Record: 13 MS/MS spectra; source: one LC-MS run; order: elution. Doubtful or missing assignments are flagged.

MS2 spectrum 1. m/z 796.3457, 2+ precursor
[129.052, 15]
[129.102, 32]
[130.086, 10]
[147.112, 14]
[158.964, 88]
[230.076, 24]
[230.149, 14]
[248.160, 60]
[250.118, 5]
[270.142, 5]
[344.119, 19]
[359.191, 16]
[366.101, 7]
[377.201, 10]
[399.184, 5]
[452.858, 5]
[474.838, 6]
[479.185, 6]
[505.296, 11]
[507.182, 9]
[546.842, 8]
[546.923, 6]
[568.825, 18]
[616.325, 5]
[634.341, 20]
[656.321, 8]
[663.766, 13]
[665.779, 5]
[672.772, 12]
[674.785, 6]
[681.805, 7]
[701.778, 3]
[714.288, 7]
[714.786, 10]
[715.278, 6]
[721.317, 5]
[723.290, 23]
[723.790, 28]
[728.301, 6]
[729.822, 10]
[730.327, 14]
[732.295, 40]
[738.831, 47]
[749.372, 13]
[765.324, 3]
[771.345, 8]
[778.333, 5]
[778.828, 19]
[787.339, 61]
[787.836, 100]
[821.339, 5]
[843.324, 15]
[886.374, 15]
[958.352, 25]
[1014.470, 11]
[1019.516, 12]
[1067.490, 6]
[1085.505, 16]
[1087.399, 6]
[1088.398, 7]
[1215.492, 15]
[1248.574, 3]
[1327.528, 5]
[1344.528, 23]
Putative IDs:
  DNNYAKDDEKETK with a sodium ion in place of a proton (+21.982 Da) (unlocalised) [90%]
Neutral mass: 1590.677 Da
Marked peaks: {"147.112": "y1 +K", "248.160": "y2 +T", "377.201": "y3 +E", "505.296": "y4 +K", "634.341": "y5 +E", "749.372": "y6 +D", "886.374": "y7 +D(na)", "1014.470": "y8 +K", "1085.505": "y9 +A", "1248.574": "y10 +Y", "681.805": "y11²⁺ +N", "738.831": "y12²⁺ +N", "230.076": "b2 +DN", "344.119": "b3 +N", "507.182": "b4 +Y", "843.324": "b7 +AKD(na)", "958.352": "b8 +D", "1087.399": "b9 +E", "1215.492": "b10 +K", "1344.528": "b11 +E", "672.772": "b11²⁺", "723.290": "b12²⁺ +T", "129.102": "y1-H2O", "130.086": "y1-NH3", "230.149": "y2-H2O", "359.191": "y3-H2O", "616.325": "y5-H2O", "1067.490": "y9-H2O", "729.822": "y12-H2O²⁺", "663.766": "b11-H2O²⁺", "714.288": "b12-H2O²⁺", "714.786": "b12-NH3²⁺", "479.185": "a4", "787.339": "precursor-H2O²⁺", "787.836": "precursor-NH3²⁺", "723.790": "b12²⁺ isotope", "730.327": "y12-H2O²⁺ isotope", "1088.398": "b9 isotope"}

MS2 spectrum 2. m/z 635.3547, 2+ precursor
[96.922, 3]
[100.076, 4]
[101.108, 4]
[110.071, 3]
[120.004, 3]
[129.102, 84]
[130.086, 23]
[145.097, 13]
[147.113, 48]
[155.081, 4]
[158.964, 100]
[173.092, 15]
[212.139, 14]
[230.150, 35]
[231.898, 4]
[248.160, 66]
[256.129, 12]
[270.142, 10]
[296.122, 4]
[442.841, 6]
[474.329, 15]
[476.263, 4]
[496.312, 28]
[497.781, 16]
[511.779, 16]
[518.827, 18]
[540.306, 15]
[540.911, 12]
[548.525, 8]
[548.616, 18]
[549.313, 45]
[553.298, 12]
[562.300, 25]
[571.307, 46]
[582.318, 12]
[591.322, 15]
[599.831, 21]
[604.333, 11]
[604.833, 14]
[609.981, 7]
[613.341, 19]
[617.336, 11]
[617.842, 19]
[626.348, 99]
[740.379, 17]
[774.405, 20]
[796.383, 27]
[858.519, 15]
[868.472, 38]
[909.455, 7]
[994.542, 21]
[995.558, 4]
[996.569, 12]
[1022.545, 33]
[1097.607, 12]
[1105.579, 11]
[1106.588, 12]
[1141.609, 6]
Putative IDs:
  ATTKKEDIITK, carrying a sodium ion in place of a proton (+21.982 Da) at an undetermined site [90%]
Neutral mass: 1268.695 Da
Marked peaks: {"147.113": "y1 +K", "248.160": "y2 +T", "474.329": "y4 +II", "740.379": "y6 +E(na)D", "868.472": "y7 +K", "996.569": "y8 +K", "1097.607": "y9 +T", "549.313": "y9²⁺", "599.831": "y10²⁺ +T", "173.092": "b2 +AT", "796.383": "b7", "909.455": "b8 +I", "1022.545": "b9 +I", "511.779": "b9²⁺", "562.300": "b10²⁺ +T", "129.102": "y1-H2O", "130.086": "y1-NH3", "230.150": "y2-H2O", "540.306": "y9-H2O²⁺", "591.322": "y10-NH3²⁺", "155.081": "b2-H2O", "256.129": "b3-H2O", "1105.579": "b10-H2O", "553.298": "b10-H2O²⁺", "145.097": "a2", "626.348": "precursor-H2O²⁺", "101.108": "immonium K", "1106.588": "b10-H2O isotope"}

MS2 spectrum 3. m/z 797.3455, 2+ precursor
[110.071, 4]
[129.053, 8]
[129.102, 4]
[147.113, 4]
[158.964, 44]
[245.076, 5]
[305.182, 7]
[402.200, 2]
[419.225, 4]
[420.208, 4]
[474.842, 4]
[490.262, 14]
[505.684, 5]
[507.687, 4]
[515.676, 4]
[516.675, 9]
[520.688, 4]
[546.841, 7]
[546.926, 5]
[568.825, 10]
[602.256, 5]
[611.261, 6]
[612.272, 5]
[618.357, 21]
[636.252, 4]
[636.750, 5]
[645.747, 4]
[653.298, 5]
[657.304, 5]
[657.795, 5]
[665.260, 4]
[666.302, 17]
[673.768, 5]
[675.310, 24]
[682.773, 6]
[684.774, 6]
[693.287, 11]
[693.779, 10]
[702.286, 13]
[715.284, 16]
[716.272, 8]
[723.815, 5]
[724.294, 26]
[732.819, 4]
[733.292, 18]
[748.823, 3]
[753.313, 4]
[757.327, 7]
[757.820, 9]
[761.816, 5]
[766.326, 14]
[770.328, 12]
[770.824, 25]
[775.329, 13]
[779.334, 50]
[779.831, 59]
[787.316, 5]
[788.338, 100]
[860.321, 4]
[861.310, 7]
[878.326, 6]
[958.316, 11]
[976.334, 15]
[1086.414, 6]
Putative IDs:
  EDIQHEADKANGTK plus a calcium ion in place of two protons (+37.947 Da), site not determined [90%]
Neutral mass: 1592.676 Da
Marked peaks: {"147.113": "y1 +K", "305.182": "y3 +GT", "419.225": "y4 +N", "490.262": "y5 +A", "618.357": "y6 +K", "675.310": "y12²⁺", "732.819": "y13²⁺ +D", "245.076": "b2 +ED", "976.334": "b8", "673.768": "b12²⁺", "724.294": "b13²⁺ +T", "129.102": "y1-H2O", "402.200": "y4-NH3", "753.313": "y7-H2O", "666.302": "y12-H2O²⁺", "723.815": "y13-H2O²⁺", "958.316": "b8-H2O", "1086.414": "b9-H2O", "636.252": "b11-H2O²⁺", "636.750": "b11-NH3²⁺", "665.260": "b12-NH3²⁺", "715.284": "b13-H2O²⁺", "788.338": "precursor-H2O²⁺", "110.071": "immonium H"}

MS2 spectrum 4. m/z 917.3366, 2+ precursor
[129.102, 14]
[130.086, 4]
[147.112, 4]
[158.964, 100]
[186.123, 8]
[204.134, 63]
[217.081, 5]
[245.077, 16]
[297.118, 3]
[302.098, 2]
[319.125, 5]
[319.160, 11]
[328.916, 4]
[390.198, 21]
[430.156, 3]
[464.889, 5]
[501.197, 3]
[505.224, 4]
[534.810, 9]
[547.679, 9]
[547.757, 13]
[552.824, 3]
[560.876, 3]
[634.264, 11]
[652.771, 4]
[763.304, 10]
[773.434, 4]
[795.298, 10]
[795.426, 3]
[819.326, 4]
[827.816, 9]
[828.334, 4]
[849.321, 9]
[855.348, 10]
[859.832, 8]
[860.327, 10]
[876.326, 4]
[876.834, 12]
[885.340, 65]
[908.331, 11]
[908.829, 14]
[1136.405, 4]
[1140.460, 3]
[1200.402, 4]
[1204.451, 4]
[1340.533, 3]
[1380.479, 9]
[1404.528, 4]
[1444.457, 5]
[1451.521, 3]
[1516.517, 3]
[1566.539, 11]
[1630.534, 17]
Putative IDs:
  DEGQAEATNM(ox)DEDADGK + a sodium ion in place of a proton (+21.982 Da) (site open) [90%]
Neutral mass: 1832.659 Da
Marked peaks: {"147.112": "y1 +K", "204.134": "y2 +G", "319.160": "y3 +D", "390.198": "y4 +A", "505.224": "y5 +D", "634.264": "y6 +E", "1204.451": "y11", "1404.528": "y13 +AE", "795.298": "y15²⁺ +GQ", "859.832": "y16²⁺ +E", "245.077": "b2 +DE", "302.098": "b3 +G", "430.156": "b4 +Q", "501.197": "b5 +A", "1200.402": "b11", "1444.457": "b13 +ED", "1630.534": "b15 +AD", "129.102": "y1-H2O", "130.086": "y1-NH3", "186.123": "y2-H2O", "763.304": "y15-CH4SO²⁺", "1136.405": "b11-CH4SO", "1380.479": "b13-CH4SO", "1451.521": "b14-CH4SO", "1566.539": "b15-CH4SO", "217.081": "a2", "885.340": "precursor-CH4SO²⁺", "908.331": "precursor-H2O²⁺", "908.829": "precursor-NH3²⁺", "860.327": "y16²⁺ isotope"}

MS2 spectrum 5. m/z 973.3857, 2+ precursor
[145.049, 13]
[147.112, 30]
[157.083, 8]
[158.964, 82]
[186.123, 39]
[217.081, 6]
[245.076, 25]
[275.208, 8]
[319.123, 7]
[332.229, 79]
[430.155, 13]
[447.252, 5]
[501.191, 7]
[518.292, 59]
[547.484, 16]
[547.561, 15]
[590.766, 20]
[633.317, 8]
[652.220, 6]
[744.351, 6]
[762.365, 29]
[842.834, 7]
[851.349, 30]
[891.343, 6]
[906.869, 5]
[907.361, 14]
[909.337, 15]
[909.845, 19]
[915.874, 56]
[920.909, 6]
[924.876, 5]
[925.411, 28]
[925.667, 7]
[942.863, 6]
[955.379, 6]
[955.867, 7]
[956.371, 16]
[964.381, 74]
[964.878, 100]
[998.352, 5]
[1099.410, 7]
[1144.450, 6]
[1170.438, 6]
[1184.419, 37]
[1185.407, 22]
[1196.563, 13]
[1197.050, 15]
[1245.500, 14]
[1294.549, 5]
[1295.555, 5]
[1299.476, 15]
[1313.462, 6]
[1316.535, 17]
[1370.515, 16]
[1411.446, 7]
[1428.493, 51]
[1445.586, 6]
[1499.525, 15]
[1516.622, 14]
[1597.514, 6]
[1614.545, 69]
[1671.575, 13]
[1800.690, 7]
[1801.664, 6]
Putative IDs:
  DEGQAEATNMDEDADGKK with a sodium ion in place of a proton (+21.982 Da); the site is not settled [90%]
Neutral mass: 1944.757 Da
Marked peaks: {"147.112": "y1 +K", "275.208": "y2 +K", "332.229": "y3 +G", "447.252": "y4 +D", "518.292": "y5 +A", "633.317": "y6 +D", "762.365": "y7 +E", "1144.450": "y10 +NMD(na)", "1245.500": "y11 +T", "1316.535": "y12 +A", "1445.586": "y13 +E", "1516.622": "y14 +A", "851.349": "y16²⁺ +GQ", "915.874": "y17²⁺ +E", "245.076": "b2 +DE", "430.155": "b4 +GQ", "501.191": "b5 +A", "1184.419": "b11", "1313.462": "b12 +E", "1428.493": "b13 +D", "1499.525": "b14 +A", "1614.545": "b15 +D", "1671.575": "b16 +G", "744.351": "y7-H2O", "842.834": "y16-NH3²⁺", "906.869": "y17-H2O²⁺", "907.361": "y17-NH3²⁺", "1411.446": "b13-NH3", "1597.514": "b15-NH3", "891.343": "b17-H2O²⁺", "217.081": "a2", "964.381": "precursor-H2O²⁺", "964.878": "precursor-NH3²⁺", "186.123": "internal GK"}

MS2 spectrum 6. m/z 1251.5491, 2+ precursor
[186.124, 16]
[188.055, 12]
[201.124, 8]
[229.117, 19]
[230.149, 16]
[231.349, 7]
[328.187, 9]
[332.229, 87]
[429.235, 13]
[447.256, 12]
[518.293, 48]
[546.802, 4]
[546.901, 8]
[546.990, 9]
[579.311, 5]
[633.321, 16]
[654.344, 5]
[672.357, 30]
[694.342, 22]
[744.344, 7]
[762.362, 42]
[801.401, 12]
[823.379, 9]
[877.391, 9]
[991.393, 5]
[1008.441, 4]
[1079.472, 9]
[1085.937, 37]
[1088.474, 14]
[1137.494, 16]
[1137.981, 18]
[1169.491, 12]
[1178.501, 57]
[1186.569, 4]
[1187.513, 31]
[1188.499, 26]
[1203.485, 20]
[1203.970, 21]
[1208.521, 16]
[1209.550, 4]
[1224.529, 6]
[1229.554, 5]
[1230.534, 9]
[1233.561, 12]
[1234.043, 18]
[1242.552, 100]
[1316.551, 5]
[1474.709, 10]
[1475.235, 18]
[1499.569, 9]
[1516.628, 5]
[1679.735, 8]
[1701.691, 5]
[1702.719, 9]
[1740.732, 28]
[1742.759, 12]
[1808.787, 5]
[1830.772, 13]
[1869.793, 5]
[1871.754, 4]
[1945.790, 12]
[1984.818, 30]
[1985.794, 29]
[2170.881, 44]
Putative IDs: no confident match
Neutral mass: 2501.084 Da

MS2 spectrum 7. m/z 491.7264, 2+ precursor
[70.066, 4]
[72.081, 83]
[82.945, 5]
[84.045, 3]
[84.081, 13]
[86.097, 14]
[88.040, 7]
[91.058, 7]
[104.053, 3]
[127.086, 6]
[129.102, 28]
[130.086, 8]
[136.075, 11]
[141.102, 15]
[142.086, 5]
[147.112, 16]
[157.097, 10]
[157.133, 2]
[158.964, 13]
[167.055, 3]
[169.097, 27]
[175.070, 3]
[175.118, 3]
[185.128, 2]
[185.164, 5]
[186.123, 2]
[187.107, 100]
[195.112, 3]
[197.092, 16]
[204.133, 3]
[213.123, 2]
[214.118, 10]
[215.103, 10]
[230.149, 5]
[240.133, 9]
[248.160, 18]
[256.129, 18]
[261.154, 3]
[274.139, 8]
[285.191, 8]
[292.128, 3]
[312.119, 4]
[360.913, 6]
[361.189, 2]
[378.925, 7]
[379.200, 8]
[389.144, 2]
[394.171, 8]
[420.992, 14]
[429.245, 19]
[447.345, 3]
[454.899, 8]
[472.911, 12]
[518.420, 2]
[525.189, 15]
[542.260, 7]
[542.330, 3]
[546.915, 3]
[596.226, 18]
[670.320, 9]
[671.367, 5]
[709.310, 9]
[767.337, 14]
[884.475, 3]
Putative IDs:
  SSVLAGGSC[+45.9877]R [70%]
  anything else [30%]
Neutral mass: 981.438 Da
Marked peaks: {"175.118": "y1 +R", "525.189": "y5", "596.226": "y6 +A", "709.310": "y7 +L", "175.070": "b2 +SS", "274.139": "b3 +V", "256.129": "b3-H2O", "72.081": "immonium V", "86.097": "immonium L/I"}

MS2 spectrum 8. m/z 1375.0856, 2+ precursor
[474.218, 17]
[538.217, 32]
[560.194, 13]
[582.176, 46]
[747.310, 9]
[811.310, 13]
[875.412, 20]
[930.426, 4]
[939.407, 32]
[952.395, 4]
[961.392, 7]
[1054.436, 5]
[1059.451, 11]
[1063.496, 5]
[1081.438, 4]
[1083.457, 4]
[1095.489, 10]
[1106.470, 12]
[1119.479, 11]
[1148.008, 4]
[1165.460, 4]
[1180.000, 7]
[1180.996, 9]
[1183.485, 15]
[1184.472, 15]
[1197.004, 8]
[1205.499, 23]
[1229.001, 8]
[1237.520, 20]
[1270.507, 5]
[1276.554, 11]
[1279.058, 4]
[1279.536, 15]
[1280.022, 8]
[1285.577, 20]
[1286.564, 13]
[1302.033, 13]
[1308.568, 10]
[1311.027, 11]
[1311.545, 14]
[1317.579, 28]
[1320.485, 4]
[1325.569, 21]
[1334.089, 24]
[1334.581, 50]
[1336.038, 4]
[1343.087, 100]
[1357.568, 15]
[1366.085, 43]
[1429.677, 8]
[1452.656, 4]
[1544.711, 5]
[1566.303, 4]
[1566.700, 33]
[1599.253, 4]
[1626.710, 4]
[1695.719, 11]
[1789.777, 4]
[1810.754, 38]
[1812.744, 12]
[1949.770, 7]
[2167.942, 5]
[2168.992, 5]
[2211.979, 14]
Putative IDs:
  DGNTGDIKEEGTLVDEDKGTDM(ox)DEK with a sodium ion in place of a proton (+21.982 Da); the site is not settled [90%]
Neutral mass: 2748.157 Da
Marked peaks: {"538.217": "y4", "811.310": "y7 +GTD", "939.407": "y8 +K", "1054.436": "y9 +D", "1183.485": "y10 +E", "1320.485": "y11 +D(na)", "1095.489": "y19²⁺", "1317.579": "y24²⁺", "560.194": "b6", "930.426": "b9 +IKE", "1059.451": "b10 +E", "1429.677": "b14", "1566.700": "b15 +D(na)", "1695.719": "b16 +E", "1810.754": "b17 +D", "2211.979": "b21", "1106.470": "b21²⁺", "1180.000": "b22²⁺ +M(ox)", "1237.520": "b23²⁺ +D", "1302.033": "b24²⁺ +E", "474.218": "y4-CH4SO", "875.412": "y8-CH4SO", "1119.479": "y10-CH4SO", "1165.460": "y10-H2O", "1626.710": "y15-CH4SO", "1063.496": "y19-CH4SO²⁺", "1285.577": "y24-CH4SO²⁺", "1308.568": "y24-H2O²⁺", "1229.001": "b23-NH3²⁺", "1343.087": "precursor-CH4SO²⁺", "1366.085": "precursor-H2O²⁺"}

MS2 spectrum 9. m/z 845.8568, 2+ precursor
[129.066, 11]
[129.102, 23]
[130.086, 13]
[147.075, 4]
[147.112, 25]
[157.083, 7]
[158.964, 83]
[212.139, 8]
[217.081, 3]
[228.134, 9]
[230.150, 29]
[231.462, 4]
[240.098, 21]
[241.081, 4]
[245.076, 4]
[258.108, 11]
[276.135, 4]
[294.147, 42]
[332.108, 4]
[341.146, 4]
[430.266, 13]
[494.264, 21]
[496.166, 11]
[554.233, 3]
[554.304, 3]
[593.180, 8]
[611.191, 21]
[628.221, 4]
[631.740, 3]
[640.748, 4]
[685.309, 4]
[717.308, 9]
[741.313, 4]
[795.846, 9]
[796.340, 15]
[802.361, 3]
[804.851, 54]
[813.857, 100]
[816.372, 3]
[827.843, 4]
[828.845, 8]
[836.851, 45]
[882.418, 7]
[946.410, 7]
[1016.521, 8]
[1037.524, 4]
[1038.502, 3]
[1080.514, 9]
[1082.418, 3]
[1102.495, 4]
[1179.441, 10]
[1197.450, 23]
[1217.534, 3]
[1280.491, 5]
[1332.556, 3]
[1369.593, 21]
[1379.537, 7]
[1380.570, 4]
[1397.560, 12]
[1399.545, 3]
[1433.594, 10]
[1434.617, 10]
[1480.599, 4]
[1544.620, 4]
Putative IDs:
  EQTDDGVSVEDTVM(ox)K with a sodium ion in place of a proton (+21.982 Da) (unlocalised) [90%]
Neutral mass: 1689.699 Da
Marked peaks: {"147.112": "y1 +K", "294.147": "y2 +M(ox)", "494.264": "y4 +TV", "1080.514": "y10", "1217.534": "y11 +D(na)", "1332.556": "y12 +D", "1433.594": "y13 +T", "717.308": "y13²⁺", "258.108": "b2 +EQ", "611.191": "b5 +TDD(na)", "1082.418": "b10", "1197.450": "b11 +D", "1397.560": "b13 +TV", "1544.620": "b14 +M(ox)", "129.102": "y1-H2O", "130.086": "y1-NH3", "230.150": "y2-CH4SO", "276.135": "y2-H2O", "430.266": "y4-CH4SO", "1016.521": "y10-CH4SO", "685.309": "y13-CH4SO²⁺", "240.098": "b2-H2O", "241.081": "b2-NH3", "341.146": "b3-H2O", "593.180": "b5-H2O", "1179.441": "b11-H2O", "1280.491": "b12-H2O", "1379.537": "b13-H2O", "1480.599": "b14-CH4SO", "813.857": "precursor-CH4SO²⁺", "836.851": "precursor-H2O²⁺"}

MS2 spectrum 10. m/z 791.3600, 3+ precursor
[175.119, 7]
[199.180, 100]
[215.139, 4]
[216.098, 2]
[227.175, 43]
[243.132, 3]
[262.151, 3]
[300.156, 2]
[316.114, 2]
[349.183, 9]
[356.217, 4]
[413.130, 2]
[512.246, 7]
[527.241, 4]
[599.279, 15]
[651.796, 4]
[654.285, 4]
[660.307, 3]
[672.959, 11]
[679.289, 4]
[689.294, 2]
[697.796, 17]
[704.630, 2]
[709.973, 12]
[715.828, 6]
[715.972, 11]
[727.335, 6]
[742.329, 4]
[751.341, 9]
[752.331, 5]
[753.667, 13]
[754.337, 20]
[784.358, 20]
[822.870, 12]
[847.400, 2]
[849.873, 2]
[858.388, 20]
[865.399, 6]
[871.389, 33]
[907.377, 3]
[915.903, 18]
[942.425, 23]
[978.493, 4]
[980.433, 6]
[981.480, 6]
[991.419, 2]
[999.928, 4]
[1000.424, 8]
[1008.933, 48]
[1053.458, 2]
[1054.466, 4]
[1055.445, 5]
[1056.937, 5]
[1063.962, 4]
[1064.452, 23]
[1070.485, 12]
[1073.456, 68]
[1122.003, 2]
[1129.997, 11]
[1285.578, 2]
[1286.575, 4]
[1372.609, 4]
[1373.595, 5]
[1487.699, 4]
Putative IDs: no confident match
Neutral mass: 2371.058 Da

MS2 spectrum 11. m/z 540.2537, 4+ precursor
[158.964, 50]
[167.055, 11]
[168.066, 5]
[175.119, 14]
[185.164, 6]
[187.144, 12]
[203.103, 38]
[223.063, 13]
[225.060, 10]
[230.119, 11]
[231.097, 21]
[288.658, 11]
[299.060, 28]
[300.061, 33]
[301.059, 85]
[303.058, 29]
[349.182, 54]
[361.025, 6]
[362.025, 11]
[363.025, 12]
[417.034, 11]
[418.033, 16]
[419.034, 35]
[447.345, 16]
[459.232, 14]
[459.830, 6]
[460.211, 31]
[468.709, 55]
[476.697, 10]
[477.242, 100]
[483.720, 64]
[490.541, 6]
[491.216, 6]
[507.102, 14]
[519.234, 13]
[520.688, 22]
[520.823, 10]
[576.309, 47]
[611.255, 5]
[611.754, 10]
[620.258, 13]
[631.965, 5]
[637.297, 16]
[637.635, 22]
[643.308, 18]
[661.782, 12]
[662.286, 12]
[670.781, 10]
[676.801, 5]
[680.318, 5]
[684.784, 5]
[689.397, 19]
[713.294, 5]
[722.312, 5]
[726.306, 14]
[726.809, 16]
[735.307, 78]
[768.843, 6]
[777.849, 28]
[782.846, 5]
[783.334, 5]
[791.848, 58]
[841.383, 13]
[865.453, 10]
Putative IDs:
  TEELNKEVASNSELVQSSR with a calcium ion in place of two protons (+37.947 Da); the site is not settled [90%]
Protein match: Keratin, type I cytoskeletal 16 (KRT16, P08779); Neutral mass: 2156.986 Da
Marked peaks: {"175.119": "y1 +R", "349.182": "y3 +SS", "477.242": "y4 +Q", "576.309": "y5 +V", "288.658": "y5²⁺", "689.397": "y6 +L", "643.308": "y17³⁺", "231.097": "b2 +TE", "491.216": "b8²⁺", "670.781": "b12²⁺", "735.307": "b13²⁺ +E", "791.848": "b14²⁺ +L", "841.383": "b15²⁺ +V", "459.232": "y4-H2O", "460.211": "y4-NH3", "230.119": "y4-H2O²⁺", "777.849": "y14-NH3²⁺", "661.782": "b12-H2O²⁺", "726.306": "b13-H2O²⁺", "782.846": "b14-H2O²⁺", "783.334": "b14-NH3²⁺", "203.103": "a2", "662.286": "b12-H2O²⁺ isotope", "726.809": "b13-H2O²⁺ isotope"}

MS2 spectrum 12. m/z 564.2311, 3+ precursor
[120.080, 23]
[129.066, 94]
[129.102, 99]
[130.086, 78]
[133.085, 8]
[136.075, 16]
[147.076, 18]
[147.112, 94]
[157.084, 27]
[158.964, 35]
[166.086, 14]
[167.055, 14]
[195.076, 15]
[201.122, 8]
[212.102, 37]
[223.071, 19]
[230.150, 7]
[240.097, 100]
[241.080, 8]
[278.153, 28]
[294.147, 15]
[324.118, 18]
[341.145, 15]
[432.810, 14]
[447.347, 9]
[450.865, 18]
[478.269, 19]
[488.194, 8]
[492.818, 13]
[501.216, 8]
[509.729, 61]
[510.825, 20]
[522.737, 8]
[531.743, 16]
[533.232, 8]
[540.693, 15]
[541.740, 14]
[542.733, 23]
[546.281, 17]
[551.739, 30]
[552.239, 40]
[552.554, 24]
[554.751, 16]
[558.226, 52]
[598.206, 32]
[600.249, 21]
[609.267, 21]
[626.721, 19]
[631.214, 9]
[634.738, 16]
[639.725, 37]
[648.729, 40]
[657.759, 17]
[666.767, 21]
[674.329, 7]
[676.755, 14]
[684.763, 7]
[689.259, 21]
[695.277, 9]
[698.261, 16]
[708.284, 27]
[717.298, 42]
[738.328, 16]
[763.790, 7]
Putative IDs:
  EQTDDGVSVEDTVMK with a calcium ion in place of two protons (+37.947 Da); the site is not settled [90%]
Neutral mass: 1689.671 Da
Marked peaks: {"147.112": "y1 +K", "278.153": "y2 +M", "478.269": "y4 +TV", "551.739": "y10²⁺", "666.767": "y12²⁺ +DD", "717.298": "y13²⁺ +T", "129.102": "y1-H2O", "130.086": "y1-NH3", "542.733": "y10-H2O²⁺", "600.249": "y11-H2O²⁺", "657.759": "y12-H2O²⁺", "708.284": "y13-H2O²⁺", "240.097": "b2-H2O", "241.080": "b2-NH3", "341.145": "b3-H2O", "558.226": "precursor-H2O³⁺", "552.239": "y10²⁺ isotope"}

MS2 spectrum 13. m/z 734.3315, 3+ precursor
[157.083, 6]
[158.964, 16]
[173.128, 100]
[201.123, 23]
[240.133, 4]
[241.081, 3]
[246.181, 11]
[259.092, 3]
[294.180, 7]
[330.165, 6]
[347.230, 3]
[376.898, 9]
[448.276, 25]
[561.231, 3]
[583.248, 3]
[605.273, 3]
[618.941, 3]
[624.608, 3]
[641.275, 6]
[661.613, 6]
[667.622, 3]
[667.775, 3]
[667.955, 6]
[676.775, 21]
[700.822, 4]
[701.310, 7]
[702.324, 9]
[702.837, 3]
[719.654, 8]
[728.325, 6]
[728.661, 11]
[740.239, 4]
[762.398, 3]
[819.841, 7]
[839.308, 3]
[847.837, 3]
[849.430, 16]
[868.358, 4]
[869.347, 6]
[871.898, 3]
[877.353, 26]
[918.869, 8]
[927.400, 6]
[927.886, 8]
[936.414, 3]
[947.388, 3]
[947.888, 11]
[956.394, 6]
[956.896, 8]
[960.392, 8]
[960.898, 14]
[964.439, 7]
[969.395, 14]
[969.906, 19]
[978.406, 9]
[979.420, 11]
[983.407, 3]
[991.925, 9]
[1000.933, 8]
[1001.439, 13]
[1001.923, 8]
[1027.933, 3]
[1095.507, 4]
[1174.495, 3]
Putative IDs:
  SIEEENVPTTVDSGAADTTVK plus a calcium ion in place of two protons (+37.947 Da), site not determined [90%]
Neutral mass: 2199.973 Da
Marked peaks: {"246.181": "y2 +VK", "347.230": "y3 +T", "448.276": "y4 +T", "762.398": "y8", "849.430": "y9 +S", "871.898": "y17²⁺", "936.414": "y18²⁺ +E", "624.608": "y18³⁺", "1000.933": "y19²⁺ +E", "667.622": "y19³⁺", "201.123": "b2 +SI", "330.165": "b3 +E", "740.239": "b6 +EE(ca)N", "839.308": "b7 +V", "927.400": "y18-H2O²⁺", "991.925": "y19-H2O²⁺", "173.128": "a2", "728.325": "precursor-H2O³⁺", "728.661": "precursor-NH3³⁺", "241.081": "internal EE-H2O", "259.092": "internal EE", "667.955": "y19³⁺ isotope", "1001.439": "y19²⁺ isotope"}

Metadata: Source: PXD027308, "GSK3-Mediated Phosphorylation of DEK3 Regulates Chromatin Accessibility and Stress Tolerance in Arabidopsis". organism=Arabidopsis thaliana. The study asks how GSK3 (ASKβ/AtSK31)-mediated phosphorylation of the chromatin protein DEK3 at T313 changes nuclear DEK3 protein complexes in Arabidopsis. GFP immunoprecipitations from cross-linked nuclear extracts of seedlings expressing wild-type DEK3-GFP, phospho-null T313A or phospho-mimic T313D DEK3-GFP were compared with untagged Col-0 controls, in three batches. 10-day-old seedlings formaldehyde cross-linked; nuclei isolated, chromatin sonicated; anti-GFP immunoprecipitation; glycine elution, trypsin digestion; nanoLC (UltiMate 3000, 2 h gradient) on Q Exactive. Sample conditions: material: seedling nuclei; time: 10 days old; genotype: DEK3 T313A-GFP (phospho-null); treatment: GFP immunoprecipitation; extract: anti-GFP pull-down of cross-linked nuclear extract. Proteolysis was carried out with trypsin. The mass spectrometer used was Q Exactive, with HCD as the fragmentation method.